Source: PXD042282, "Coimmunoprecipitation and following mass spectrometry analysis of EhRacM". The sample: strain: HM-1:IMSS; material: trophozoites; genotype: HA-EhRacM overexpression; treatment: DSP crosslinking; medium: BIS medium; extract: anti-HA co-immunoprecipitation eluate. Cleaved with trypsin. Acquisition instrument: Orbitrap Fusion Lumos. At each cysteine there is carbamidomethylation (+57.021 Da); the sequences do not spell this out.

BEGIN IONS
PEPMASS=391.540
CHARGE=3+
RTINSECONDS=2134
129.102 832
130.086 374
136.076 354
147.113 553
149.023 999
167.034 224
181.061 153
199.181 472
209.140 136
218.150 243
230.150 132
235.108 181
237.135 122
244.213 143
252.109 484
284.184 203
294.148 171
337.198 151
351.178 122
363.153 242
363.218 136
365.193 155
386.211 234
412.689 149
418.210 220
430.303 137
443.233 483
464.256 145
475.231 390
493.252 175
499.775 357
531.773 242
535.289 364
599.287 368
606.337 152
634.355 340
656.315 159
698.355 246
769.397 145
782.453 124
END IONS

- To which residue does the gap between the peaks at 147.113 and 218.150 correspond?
  The peaks are 71.037 apart, matching alanine (A) with residue mass 71.037.

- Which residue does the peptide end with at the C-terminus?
  That is lysine (K).

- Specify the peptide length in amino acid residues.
  11 residues in total.

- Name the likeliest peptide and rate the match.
  QDFGSAHVIAK
Confidence: 99%
Next best: nothing close

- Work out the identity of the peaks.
  147.113,y1
218.150,y2
430.303,y4
284.184,y5++
363.218,y7++
782.453,y8
129.102,y1-H2O
130.086,y1-NH3
363.153,b7-H2O++
412.689,b8-H2O++